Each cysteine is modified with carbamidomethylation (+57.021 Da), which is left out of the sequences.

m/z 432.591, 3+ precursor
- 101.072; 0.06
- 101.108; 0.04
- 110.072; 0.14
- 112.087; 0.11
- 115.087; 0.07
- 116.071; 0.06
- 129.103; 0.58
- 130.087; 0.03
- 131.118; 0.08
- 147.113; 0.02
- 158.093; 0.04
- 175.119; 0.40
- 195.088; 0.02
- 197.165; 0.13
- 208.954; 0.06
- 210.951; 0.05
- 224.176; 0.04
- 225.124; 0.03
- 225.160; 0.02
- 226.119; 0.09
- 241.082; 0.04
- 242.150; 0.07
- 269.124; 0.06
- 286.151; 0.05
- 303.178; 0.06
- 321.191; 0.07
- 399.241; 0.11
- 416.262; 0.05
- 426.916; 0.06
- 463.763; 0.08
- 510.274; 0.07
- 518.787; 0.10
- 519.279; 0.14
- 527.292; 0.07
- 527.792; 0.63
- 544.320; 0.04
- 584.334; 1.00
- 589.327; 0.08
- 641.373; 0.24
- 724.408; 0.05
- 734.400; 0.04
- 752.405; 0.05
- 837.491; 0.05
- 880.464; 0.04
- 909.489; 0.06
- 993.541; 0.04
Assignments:
175.12 → y1
303.18 → y2
416.26 → y3
544.32 → y4
641.37 → y5
321.19 → y5++
399.24 → y6++
463.76 → y7++
527.79 → y8++
584.33 → y9++
158.09 → y1-NH3
286.15 → y2-NH3
527.29 → y4-NH3
909.49 → y7-NH3
518.79 → y8-H2O++
519.28 → y8-NH3++
224.18 → b2-H2O
225.16 → b2-NH3
101.11 → a1
426.92 → precursor-NH3+++
226.12 → int. PQ
242.15 → int. LQ
101.07 → imm Q
112.09 → imm R-NH3
Interpretation: KLQERPQIQR
Reliability: 99%
Theoretical neutral mass: 1294.7470 Da | Intensity explained: 67% | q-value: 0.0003 | From protein: Pregnancy zone protein (LOC100061763, F6REX3) | Protein positions: 1404-1413 | Protein's organism: Equus caballus | Residues whose order the peaks leave open: none

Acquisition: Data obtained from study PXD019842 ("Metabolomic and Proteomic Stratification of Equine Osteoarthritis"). Organism: Equus caballus. Sample conditions: material: synovial fluid; extract: native (no depletion). The peptides result from digestion with trypsin. MS used: Q Exactive.